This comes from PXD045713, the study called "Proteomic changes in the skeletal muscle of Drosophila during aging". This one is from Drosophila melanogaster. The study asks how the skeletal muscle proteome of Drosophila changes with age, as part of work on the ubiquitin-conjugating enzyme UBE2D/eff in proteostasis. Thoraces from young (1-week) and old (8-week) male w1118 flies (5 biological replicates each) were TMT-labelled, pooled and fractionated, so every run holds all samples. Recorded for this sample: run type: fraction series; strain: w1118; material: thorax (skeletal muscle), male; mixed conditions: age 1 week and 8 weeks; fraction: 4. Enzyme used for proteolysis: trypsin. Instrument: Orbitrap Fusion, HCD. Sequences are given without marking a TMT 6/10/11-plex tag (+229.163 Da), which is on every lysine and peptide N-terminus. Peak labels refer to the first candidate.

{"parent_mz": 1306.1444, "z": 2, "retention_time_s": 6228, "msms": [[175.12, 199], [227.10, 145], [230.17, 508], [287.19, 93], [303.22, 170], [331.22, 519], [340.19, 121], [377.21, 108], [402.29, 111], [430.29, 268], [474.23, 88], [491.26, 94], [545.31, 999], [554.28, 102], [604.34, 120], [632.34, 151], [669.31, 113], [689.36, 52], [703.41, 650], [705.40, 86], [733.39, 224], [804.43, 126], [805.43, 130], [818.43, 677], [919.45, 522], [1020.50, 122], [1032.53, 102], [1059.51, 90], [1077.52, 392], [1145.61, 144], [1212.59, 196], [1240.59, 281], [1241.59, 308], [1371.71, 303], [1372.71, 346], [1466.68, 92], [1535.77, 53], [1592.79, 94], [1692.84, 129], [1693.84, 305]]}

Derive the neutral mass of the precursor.
The expression (m/z − 1.00728) × 2 evaluates to 2610.274 Da.

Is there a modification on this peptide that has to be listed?
Negative.

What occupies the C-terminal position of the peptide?
Arginine (R)

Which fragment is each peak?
{"545.31": "b3+", "818.43": "y7+", "703.41": "y6+", "919.45": "b7+", "331.22": "b1+", "230.17": "intact tag", "1077.52": "b9+", "1372.71": "y12+ M+1", "1241.59": "b10+ M+1", "1371.71": "y12+", "1240.59": "b10+", "430.29": "b2+", "733.39": "b5+", "175.12": "y1+", "1212.59": "a10+", "303.22": "a1+", "632.34": "b4+", "227.10": "PE internal", "1145.61": "y10+", "805.43": "b6+ M+1", "1692.84": "y15+", "804.43": "b6+", "1020.50": "b8+", "340.19": "PEI internal", "604.34": "y5+", "669.31": "PEIVDD internal", "402.29": "a2+", "377.21": "y3+", "554.28": "PEIVD internal", "1032.53": "y9+", "491.26": "y4+", "1466.68": "b12+", "1059.51": "b9-H2O+", "474.23": "y4-NH3+", "705.40": "a5+"}

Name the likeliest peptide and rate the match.
TVDSTADTGYPEIVDDVINTTR
Posterior probability: 0.99

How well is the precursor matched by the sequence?
The expected m/z is 1306.1505, making the error -4.6 ppm.